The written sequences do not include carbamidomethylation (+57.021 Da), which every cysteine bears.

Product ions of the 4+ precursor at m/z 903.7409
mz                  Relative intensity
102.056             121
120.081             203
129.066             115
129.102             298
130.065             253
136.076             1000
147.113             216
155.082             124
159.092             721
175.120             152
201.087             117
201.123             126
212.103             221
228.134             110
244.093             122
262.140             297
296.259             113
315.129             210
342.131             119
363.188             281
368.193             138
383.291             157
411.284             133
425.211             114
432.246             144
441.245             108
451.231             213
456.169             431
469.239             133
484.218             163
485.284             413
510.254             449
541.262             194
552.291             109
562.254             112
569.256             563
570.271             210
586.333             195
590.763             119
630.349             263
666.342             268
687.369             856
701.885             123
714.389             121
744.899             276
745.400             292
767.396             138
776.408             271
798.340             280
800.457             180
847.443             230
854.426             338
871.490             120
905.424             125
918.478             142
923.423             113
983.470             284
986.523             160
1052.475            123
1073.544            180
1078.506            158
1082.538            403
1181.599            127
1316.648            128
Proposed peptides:
* GPNTVTPEILKPDVIGPGVNILAGWSDAIGPTGLDK, probability 0.90
Molecular formula: C163H263N41O51
Theoretical neutral mass: 3610.9247 Da
Mass error: +2.7 ppm
Share of listed intensity explained: 31%
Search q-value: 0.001
Stretches of unproven order: G1-P2, N3-V5, T6-A23, G24-W25, P31-T32, G33-L34
Peak identities: 687.37 [y7], 159.09 [W immonium], 129.10 [y1-H2O], 262.14 [y2], 630.35 [y6], 212.10 [internal GPG], 147.11 [y1], 451.23 [b5-H2O], 800.46 [y8], 1073.54 [y11], 986.52 [y10], 432.25 [y4], 368.19 [internal PGVN], 469.24 [b5], 1316.65 [y13], 155.08 [b2], 102.06 [E immonium], 871.49 [y9], 441.25 [a5]

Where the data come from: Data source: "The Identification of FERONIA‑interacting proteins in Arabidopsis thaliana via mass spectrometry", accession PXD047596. Sample: Arabidopsis thaliana. Proteins were cut into peptides with trypsin. Fragmentation was carried out by HCD, with Q Exactive HF-X as the instrument.